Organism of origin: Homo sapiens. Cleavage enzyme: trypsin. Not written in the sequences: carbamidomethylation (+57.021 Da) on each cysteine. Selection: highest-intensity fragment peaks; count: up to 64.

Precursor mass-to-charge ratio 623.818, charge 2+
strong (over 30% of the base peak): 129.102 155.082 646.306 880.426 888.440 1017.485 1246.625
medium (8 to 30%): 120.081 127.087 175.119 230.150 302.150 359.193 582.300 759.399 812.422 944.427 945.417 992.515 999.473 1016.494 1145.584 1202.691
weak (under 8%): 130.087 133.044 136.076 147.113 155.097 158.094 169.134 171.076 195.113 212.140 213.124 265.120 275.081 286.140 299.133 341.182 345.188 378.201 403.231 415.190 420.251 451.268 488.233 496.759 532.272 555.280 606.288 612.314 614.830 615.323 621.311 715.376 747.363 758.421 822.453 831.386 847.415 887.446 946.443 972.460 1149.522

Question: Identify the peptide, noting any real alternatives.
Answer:
* TKEEINELN[Deamidated]R - strong

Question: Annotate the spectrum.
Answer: 175.12 y1+; 403.23 y3+; 532.27 y4+; 646.31 y5+; 759.40 y6+; 888.44 y7+; 1017.49 y8+; 1145.58 y9+; 230.15 b2+; 359.19 b3+; 488.23 b4+; 158.09 y1-NH3+; 999.47 y8-H2O+; 212.14 b2-H2O+; 213.12 b2-NH3+; 341.18 b3-H2O+; 1246.63 prec+

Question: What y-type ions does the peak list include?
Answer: y1, y3, y4, y5, y6, y7, y8 and y9.

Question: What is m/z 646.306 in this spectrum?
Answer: Peak at m/z 646.306, assigned y5+: the last 5 residues (NELNR), charge 1+.

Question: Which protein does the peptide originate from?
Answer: Keratin, type II cuticular Hb3 (KRT83, P78385), residues 323 to 332 (not unique: other genes encoding it, 4).